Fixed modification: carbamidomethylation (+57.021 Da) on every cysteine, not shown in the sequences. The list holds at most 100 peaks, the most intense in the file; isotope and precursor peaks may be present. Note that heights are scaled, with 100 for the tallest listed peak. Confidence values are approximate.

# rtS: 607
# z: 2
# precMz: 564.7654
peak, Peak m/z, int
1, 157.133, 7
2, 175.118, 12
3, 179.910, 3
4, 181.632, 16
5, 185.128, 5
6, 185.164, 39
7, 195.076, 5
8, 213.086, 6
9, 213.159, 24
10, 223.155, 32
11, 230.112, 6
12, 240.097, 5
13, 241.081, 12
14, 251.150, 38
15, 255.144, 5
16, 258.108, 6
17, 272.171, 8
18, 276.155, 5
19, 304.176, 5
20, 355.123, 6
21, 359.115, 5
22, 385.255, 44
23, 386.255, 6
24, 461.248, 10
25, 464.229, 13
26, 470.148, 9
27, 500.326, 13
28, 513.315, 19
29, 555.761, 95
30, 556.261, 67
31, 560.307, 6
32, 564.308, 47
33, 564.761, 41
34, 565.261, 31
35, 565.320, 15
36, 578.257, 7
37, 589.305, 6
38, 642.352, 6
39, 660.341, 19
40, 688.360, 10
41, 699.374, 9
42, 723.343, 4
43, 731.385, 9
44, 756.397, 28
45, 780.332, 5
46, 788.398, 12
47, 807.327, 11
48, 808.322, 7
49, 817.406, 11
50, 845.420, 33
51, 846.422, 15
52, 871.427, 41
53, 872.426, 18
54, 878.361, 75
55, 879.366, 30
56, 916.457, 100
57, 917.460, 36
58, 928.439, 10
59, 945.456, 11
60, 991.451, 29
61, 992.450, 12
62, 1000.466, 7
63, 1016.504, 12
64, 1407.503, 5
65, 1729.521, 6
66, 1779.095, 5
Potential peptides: {"QEDGGEQPLR": "98%"}
Modified residues: none; Formula: C45H73N15O19; Precursor error: -4.0 ppm; Intensity explained: 32%; Backbone bonds with an ion: 8 of 9; Neutral mass: 1127.516 Da
Peak annotations:
- 175.118: y(1)
- 385.255: y(3)
- 513.315: y(4)
- 642.352: y(5)
- 699.374: y(6)
- 756.397: y(7)
- 871.427: y(8)
- 1000.466: y(9)
- 258.108: b(2)
- 240.097: b(2)-H2O
- 241.081: b(2)-NH3
- 355.123: b(3)-H2O
- 470.148: b(5)-NH3
- 230.112: a(2)
- 555.761: precursor-H2O++
- 386.255: y(3) isotope
- 556.261: precursor-H2O++ isotope
- 872.426: y(8) isotope

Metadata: Taxon: Saccharomyces cerevisiae. Sample details: strain: BY4741; material: isolated vacuoles; genotype: vps35 deletion; time: stationary phase. Protein cleavage by trypsin. Fragment spectra were generated by HCD and measured on Orbitrap Eclipse.